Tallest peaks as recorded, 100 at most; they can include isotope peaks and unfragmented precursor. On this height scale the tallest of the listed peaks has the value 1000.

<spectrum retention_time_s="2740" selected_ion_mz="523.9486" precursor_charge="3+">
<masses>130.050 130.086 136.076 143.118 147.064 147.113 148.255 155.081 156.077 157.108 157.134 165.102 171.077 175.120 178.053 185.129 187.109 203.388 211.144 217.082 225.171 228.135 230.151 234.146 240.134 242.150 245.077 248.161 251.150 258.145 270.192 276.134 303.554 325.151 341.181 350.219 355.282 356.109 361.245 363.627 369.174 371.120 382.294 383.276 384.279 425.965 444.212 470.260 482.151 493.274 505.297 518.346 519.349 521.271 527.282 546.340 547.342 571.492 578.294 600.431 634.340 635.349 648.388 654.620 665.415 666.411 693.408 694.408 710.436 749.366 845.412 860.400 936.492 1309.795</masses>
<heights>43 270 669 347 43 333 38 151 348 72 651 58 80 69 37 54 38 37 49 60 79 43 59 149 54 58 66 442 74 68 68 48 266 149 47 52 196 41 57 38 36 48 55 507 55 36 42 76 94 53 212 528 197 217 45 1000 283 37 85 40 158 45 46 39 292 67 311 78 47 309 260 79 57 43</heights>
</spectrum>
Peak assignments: y(1) +K = 147.113, y(2) +T = 248.161, y(3) +L = 361.245, y(5) +GS = 505.297, y(6) +E = 634.340, y(7) +D = 749.366, b(2) +RI = 270.192, b(3) +I = 383.276, b(4) +Y = 546.340, b(5) +F = 693.408, b(7) +QD = 936.492, y(1)-NH3 = 130.086, y(2)-H2O = 230.151, y(8)-NH3 = 860.400, a(3) = 355.282, a(4) = 518.346, a(5) = 665.415, internal DE-CO = 217.082, internal GSL-H2O = 240.134, internal DE = 245.077, internal GSL = 258.145, internal FQ = 276.134, imm(Y) = 136.076, b(3) iso1 = 384.279, a(4) iso1 = 519.349, b(4) iso1 = 547.342, y(6) iso1 = 635.349, b(5) iso1 = 694.408
Leading candidate: RIIYFQDEGSLTK (confident)
Modified residues: none; Molecular formula: C71H112N18O22; Monoisotopic mass: 1568.8199 Da; Precursor mass error: +2.6 ppm; Bonds covered: 10 of 12; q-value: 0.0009; Source protein: Spondin-1 (SPON1, F6TRQ6); Protein positions: 184-196; Species: Equus caballus; Observed mass: 1568.824 Da; Stretches of unproven order: R1-I2, G9-S10

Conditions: Species: Equus caballus. enzyme=trypsin. The data come from Q Exactive HF.